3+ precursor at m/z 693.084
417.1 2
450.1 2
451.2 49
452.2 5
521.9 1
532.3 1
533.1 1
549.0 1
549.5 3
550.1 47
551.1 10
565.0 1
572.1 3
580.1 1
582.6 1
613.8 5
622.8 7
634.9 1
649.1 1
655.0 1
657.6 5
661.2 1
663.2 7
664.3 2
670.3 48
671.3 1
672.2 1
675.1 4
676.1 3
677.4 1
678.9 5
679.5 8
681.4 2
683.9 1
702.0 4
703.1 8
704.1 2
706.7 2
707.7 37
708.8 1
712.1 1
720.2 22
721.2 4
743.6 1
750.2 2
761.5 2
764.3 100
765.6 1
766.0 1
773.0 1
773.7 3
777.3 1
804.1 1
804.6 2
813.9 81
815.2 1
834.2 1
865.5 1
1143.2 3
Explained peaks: 451.2 y1 +K(+304.21), 550.1 y2 +V, 663.2 y3 +I, 720.2 y4 +G, 417.1 y5^2+ +I, 703.1 b4, 572.1 b8^2+, 622.8 b9^2+ +T, 707.7 b11^2+ +IG, 764.3 b12^2+ +I, 813.9 b13^2+ +V, 613.8 b9-18^2+, 670.3 b10-18^2+, 452.2 y1 iso1, 551.1 y2 iso1, 664.3 y3 iso1, 704.1 b4 iso1, 721.2 y4 iso1
Possible identities:
1) (+304.21)-GELVPDEVTIGIVK(+304.21), confident
Modifications: a TMTpro tag on the N-terminus and a TMTpro tag on K14; Theoretical neutral mass: 2076.2328 Da; Matched intensity: 85%; Cleavages seen: 7 of 13; Precursor neutral mass: 2076.230 Da; Residues the ladder does not order: G1-V4, P5-V8

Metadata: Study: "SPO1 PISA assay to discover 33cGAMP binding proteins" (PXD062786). The material is from Bacillus phage SPO1. Conditions of this sample: material: phage-infected cell lysate; extract: soluble protein after heat treatment (PISA); multiplexed conditions: buffer control, 3′3′-cGAMP 200 µM, 3′3′-cGG 200 µM; heat gradient 48–58 °C. Cleavage enzyme: trypsin. Peptides were fragmented with CID and the spectra were recorded on Orbitrap Eclipse. Fragments were measured at unit resolution, so match them within 0.5 m/z.